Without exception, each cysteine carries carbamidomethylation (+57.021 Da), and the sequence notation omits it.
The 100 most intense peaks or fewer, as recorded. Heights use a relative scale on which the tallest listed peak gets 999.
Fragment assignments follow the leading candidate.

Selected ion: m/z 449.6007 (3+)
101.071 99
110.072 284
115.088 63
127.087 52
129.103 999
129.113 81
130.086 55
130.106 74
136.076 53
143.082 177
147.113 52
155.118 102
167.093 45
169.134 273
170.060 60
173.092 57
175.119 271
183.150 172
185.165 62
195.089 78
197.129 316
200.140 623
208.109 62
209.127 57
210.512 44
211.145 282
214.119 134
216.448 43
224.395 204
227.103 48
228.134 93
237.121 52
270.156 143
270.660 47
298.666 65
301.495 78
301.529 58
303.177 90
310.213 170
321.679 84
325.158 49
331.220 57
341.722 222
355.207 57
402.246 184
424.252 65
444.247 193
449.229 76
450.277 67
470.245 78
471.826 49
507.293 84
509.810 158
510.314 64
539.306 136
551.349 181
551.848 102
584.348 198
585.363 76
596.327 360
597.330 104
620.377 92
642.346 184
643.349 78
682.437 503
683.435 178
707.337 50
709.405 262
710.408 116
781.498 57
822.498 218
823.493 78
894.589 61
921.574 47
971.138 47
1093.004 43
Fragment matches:
101.071 → imm Q
110.072 → imm H
129.113 → imm R
173.092 → a2
175.119 → y1
270.156 → y4²⁺
270.660 → y4²⁺ M+1
298.666 → y5²⁺
303.177 → y2
310.213 → PVI internal
355.207 → y6²⁺
402.246 → y3
507.293 → b5-H2O
509.810 → y9²⁺
510.314 → y9²⁺ M+1
539.306 → y4
596.327 → y5
597.330 → y5 M+1
620.377 → b6-H2O
709.405 → y6
710.408 → y6 M+1
822.498 → y7
921.574 → y8
Candidate: EAKPVILGHVQR
Confidence in the match: 0.90
Other contenders: none close
Mods: none | Error: -2.0 ppm | Bond coverage: 9 of 11 | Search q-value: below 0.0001 | Organism: Streptomyces peucetius | Precursor neutral mass: 1345.780 Da | Order not shown by the fragments: E1-K3

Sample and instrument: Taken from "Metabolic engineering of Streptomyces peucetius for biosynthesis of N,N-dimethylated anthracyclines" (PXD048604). Source species: Streptomyces peucetius subsp. caesius. Protease for the digest: trypsin. Instrument: Q Exactive HF; fragmentation: HCD.